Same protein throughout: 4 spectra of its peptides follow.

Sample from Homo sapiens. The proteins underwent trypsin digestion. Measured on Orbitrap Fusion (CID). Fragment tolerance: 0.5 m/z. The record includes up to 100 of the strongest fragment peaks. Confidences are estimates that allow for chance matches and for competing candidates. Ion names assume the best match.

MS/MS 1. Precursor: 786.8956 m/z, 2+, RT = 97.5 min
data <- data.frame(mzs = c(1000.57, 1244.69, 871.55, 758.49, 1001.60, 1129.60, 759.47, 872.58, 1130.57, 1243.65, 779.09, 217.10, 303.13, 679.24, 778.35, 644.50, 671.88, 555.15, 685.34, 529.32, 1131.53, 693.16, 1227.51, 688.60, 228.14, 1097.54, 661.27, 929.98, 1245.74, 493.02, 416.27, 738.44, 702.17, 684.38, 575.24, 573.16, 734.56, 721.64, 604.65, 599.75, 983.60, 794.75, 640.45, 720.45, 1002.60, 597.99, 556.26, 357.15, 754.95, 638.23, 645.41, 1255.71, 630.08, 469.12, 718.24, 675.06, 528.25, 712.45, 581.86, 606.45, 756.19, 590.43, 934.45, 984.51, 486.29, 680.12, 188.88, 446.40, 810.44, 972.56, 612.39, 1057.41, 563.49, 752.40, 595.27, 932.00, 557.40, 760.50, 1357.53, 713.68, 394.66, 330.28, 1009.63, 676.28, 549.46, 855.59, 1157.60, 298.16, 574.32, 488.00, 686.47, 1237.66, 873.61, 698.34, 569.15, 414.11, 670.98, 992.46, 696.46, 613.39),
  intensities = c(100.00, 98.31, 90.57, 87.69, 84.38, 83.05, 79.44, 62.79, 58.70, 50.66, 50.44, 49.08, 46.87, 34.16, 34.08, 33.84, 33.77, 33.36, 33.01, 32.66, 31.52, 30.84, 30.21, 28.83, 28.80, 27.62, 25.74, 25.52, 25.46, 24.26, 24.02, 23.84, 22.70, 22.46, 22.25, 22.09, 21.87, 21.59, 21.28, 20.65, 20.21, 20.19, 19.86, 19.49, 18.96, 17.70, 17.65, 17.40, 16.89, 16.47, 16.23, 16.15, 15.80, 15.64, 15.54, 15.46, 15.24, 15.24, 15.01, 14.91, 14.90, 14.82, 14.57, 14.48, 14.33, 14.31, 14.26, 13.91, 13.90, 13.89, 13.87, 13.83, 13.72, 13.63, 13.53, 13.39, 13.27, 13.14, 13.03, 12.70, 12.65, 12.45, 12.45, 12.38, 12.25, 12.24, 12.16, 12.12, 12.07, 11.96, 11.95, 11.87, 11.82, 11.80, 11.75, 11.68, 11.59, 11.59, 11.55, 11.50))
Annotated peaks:
- 303.13: y2
- 416.27: y3
- 529.32: y4
- 644.50: y5
- 758.49: y6
- 871.55: y7
- 1000.57: y8
- 1129.60: y9
- 1243.65: y10
- 217.10: b2
- 330.28: b3
- 573.16: b5
- 1157.60: b10
- 684.38: b6-H2O
- 685.34: b6-NH3
- 645.41: y5 M+1
- 686.47: b6-NH3 M+1
- 872.58: y7 M+1
- 1130.57: y9 M+1
Top hit: SELNEELNDLIQR
Estimated probability: 0.99
Lower-ranked matches: nothing close

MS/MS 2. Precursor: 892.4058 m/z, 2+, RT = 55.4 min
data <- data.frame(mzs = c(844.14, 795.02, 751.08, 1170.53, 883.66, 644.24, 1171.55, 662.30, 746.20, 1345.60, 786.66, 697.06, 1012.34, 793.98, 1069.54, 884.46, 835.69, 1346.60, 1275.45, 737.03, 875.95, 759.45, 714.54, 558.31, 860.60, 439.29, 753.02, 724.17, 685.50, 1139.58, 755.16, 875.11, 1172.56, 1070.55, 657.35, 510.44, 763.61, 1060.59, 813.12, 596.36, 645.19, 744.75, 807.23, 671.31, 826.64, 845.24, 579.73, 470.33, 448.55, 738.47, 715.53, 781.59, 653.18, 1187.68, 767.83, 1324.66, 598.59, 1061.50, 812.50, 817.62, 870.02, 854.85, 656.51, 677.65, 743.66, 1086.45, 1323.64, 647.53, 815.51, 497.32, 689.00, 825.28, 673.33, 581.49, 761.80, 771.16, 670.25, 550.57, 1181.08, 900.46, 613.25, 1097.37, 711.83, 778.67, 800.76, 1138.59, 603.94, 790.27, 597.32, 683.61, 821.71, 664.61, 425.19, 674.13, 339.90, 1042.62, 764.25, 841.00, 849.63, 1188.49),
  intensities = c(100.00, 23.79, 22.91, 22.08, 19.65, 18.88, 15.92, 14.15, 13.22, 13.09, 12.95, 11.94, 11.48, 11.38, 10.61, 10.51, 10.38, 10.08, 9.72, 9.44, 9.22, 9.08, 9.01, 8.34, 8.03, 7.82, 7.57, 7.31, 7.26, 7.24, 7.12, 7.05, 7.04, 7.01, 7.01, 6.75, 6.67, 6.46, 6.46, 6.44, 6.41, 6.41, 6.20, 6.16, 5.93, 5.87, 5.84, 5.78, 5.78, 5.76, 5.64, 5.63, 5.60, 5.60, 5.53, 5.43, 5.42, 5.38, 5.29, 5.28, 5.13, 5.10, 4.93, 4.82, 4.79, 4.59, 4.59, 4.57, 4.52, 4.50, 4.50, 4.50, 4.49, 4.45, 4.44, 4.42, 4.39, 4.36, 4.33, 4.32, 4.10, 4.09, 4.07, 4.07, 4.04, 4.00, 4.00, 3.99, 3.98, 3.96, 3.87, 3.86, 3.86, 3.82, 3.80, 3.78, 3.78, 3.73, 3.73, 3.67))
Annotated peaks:
- 558.31: y5
- 657.35: y6
- 900.46: y8
- 1086.45: y9
- 1187.68: y10
- 1345.60: y12
- 835.69: y15++
- 439.29: b4
- 510.44: b5
- 1069.54: y9-NH3
- 1170.53: y10-NH3
- 1323.64: b12-NH3
- 786.66: y7 or y14++
- 883.66: precursor-H2O++
- 1070.55: y9-NH3 M+1
- 1171.55: y10-NH3 M+1
- 1188.49: y10 M+1
- 1346.60: y12 M+1
Top hit: NPQVASTWNEVNSHSN
Estimated probability: 0.99
Lower-ranked matches: nothing close

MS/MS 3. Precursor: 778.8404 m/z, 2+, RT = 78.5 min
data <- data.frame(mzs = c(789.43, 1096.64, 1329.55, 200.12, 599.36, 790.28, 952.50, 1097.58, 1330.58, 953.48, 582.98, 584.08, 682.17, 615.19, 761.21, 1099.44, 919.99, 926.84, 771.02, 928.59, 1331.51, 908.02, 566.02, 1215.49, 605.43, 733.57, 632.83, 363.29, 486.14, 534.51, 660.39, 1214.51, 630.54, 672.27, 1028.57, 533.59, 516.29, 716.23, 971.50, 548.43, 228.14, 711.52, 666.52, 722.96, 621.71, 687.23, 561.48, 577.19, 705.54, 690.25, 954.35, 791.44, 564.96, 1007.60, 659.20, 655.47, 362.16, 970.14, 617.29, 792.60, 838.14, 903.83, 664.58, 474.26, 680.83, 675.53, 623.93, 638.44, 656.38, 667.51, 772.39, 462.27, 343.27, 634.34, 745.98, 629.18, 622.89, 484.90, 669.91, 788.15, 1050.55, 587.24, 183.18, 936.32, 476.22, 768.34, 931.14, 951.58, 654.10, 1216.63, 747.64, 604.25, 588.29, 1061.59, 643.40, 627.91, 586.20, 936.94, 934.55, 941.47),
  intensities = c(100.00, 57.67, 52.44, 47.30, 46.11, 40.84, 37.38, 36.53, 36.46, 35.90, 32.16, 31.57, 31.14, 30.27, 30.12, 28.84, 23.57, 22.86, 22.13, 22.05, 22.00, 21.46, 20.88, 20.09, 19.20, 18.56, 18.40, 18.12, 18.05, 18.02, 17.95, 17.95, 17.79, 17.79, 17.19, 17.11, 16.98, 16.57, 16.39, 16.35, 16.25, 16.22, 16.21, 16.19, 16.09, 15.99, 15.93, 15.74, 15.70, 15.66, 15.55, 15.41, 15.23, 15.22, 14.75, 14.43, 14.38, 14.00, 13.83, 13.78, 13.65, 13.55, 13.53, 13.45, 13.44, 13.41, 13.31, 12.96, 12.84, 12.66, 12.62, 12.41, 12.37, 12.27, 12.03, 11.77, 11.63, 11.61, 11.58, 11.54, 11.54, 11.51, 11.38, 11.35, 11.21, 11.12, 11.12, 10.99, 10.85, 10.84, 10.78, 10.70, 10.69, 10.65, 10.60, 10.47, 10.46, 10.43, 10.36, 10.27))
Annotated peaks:
- 363.29: y3
- 789.43: y7
- 952.50: y8
- 1099.44: y9
- 1214.51: y10
- 1329.55: y11
- 228.14: b2
- 343.27: b3
- 605.43: b5
- 768.34: b6
- 474.26: y4-H2O
- 604.25: y5-NH3
- 772.39: y7-NH3
- 587.24: b5-H2O
- 200.12: a2
- 790.28: y7 M+1
- 1330.58: y11 M+1
Top hit: NLDDFYPAEEDTK
Estimated probability: 0.99
Lower-ranked matches: nothing close

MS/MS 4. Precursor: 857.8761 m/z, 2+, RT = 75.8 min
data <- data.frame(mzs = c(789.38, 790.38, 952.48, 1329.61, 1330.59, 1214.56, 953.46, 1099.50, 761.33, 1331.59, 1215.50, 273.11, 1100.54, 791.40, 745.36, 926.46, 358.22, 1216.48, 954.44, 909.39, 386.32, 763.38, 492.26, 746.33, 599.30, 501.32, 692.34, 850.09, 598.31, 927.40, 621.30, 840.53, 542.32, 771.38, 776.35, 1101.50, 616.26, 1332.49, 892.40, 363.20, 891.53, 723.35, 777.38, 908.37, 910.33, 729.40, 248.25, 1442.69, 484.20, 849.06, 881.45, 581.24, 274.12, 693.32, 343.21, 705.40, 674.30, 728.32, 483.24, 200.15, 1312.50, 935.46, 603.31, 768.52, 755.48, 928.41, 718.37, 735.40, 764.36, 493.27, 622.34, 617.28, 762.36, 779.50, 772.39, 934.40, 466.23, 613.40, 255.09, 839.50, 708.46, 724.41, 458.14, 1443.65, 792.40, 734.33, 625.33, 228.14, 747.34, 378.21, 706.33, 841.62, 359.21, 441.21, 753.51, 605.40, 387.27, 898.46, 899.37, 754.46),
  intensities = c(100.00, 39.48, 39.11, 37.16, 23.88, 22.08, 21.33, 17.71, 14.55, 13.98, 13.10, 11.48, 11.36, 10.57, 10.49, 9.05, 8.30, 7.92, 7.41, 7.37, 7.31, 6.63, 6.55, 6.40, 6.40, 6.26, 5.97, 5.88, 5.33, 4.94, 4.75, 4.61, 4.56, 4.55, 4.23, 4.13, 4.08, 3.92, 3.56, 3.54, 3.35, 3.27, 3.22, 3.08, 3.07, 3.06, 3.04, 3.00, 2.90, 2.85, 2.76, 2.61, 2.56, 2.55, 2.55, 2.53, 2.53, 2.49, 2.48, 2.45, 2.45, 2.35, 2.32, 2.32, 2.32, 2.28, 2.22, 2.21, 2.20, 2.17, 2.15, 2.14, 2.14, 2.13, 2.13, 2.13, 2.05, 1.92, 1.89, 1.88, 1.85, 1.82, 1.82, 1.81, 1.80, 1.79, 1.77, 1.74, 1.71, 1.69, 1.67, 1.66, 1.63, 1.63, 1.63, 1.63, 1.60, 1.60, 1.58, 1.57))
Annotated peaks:
- 248.25: y2
- 363.20: y3
- 492.26: y4
- 621.30: y5
- 692.34: y6
- 789.38: y7
- 952.48: y8
- 1099.50: y9
- 1214.56: y10
- 1329.61: y11
- 1442.69: y12
- 273.11: b3
- 386.32: b4
- 501.32: b5
- 616.26: b6
- 763.38: b7
- 926.46: b8
- 603.31: y5-H2O
- 674.30: y6-H2O
- 771.38: y7-H2O
- 934.40: y8-H2O
- 935.46: y8-NH3
- 1312.50: y11-NH3
- 483.24: b5-H2O
- 484.20: b5-NH3
- 598.31: b6-H2O
- 599.30: b6-NH3
- 745.36: b7-H2O
- 908.37: b8-H2O
- 909.39: b8-NH3
- 358.22: a4
- 735.40: a7
- 849.06: precursor-H2O++
- 387.27: b4 M+1
- 493.27: y4 M+1
- 617.28: b6 M+1
- 622.34: y5 M+1
- 693.32: y6 M+1
- 764.36: b7 M+1
- 790.38: y7 M+1
- 910.33: b8-NH3 M+1
- 927.40: b8 M+1
- 953.46: y8 M+1
- 1100.54: y9 M+1
- 1215.50: y10 M+1
- 1330.59: y11 M+1
- 1443.65: y12 M+1
Top hit: ASNLDDFYPAEEDTK
Estimated probability: 0.99
Lower-ranked matches: nothing close

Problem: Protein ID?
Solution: Pericentriolar material 1 protein (PCM1, Q15154).